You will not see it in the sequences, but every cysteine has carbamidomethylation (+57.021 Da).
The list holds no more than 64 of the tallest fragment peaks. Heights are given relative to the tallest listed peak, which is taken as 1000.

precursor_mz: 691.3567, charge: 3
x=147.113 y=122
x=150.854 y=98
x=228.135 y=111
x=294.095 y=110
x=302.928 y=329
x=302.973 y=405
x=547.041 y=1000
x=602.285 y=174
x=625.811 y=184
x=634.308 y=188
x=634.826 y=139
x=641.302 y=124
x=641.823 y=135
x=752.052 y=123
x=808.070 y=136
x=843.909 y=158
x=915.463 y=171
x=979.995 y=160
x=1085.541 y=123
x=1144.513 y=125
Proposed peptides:
1) IGSKENTKEGLAELYEYK	0.90
PTMs: none
Chemical formula: C92H146N22O32
Calculated mass: 2071.0474 Da
Intensity explained: 22%
Bond coverage: 6 of 17
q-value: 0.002
Protein's organism: Homo sapiens
Neutral mass: 2071.048 Da
Residues whose order the peaks leave open: G2-K4, E5-E9, G10-L11, A12-L14, Y15-Y17
Matched peaks:
y1	147.113
y4	602.285
y14²⁺	843.909
y7	915.463
y17²⁺	979.995
y9	1085.541

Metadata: The biological source of the sample is Homo sapiens. Sample details: strain: HEK293; material: cells; extract: FLAG immunoprecipitation. Digestion was done with trypsin. MS/MS on Q Exactive HF, fragmentation by HCD.